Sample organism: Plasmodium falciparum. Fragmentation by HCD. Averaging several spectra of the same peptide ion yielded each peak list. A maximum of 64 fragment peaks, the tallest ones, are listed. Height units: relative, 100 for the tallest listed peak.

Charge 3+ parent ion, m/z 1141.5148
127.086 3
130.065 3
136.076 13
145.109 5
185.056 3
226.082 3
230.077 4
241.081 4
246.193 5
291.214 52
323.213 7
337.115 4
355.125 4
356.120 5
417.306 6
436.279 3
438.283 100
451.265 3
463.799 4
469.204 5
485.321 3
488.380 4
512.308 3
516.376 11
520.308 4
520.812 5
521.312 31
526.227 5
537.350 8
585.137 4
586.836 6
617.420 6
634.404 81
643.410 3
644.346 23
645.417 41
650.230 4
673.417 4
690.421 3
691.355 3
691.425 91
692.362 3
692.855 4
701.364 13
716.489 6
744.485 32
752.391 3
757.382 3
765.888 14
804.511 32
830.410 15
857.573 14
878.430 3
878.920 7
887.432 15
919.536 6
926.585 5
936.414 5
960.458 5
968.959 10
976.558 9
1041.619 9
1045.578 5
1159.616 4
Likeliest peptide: (+144.10)-K(+144.10)VEVLS(+79.97)DMDNEENYMNS(+79.97)GDLGPVFK(+144.10)
Conf.: confident
Chemical formula: C133[13C]9H226N33[15N]3O53P2S2
Calculated mass: 3421.5226 Da
Matched intensity: 86%
Cleavages seen: 14 of 24
Residues the ladder does not order: S6-N13, Y14-S17
Peak assignments: y2+ = 438.283, y5+ = 691.425, y4+ = 634.404, y1+ = 291.214, b3+ = 645.417, b4+ = 744.485, y6+ = 804.511, b7-H3PO4++ = 521.312, b9-H3PO4++ = 644.346, b13-H3PO4++ = 887.432, b12-H3PO4++ = 830.410, b11-H3PO4++ = 765.888, b5+ = 857.573, imm Y = 136.076, b10-H3PO4++ = 701.364, b2+ = 516.376, b14-H3PO4++ = 968.959, y8+ = 976.558, b7-H3PO4+ = 1041.619, y3+ = 537.350, b3++ = 323.213, y7+ = 919.536, b8-H3PO4++ = 586.836, b1+ = 417.306, a4+ = 716.489, a3+ = 617.420, b13++ = 936.414, y9-H3PO4+ = 1045.578, whole tag = 145.109, b6-H3PO4+ = 926.585, a2+ = 488.380, y10-H3PO4+ = 1159.616, b6-H3PO4++ = 463.799, DN internal = 230.077, y7-H2O++ = 451.265